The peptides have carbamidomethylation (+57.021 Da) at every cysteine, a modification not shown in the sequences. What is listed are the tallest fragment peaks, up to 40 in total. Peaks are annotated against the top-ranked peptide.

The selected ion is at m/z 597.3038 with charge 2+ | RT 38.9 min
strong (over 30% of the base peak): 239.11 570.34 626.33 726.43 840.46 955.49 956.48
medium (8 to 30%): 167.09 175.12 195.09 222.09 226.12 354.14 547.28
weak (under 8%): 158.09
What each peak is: y_1 +R (175.12); y_5 (570.34); y_7 +GV (726.43); y_8 +N (840.46); y_9 +D (955.49); b_2 +TH (239.11); b_3 +D (354.14); y_1-17 (158.09)
Peptide call: THDNGVPIANR - high
Elemental formula: C49H80N18O17
Calculated mass: 1192.5949 Da
Intensity explained: 65%
Bond coverage: 5 of 10
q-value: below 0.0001
Taxon: Ruegeria pomeroyi
Measured neutral mass: 1192.593 Da
Order taken from the database: T1-H2, G5-V6, P7-N10

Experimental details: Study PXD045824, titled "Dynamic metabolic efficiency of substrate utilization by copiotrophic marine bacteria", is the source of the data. Organisms in this study: Alteromonas macleodii and Ruegeria pomeroyi DSS-3. The sample: strain: DSS-3; material: cells; medium: acetate. enzyme=trypsin. Instrument used: Orbitrap Fusion.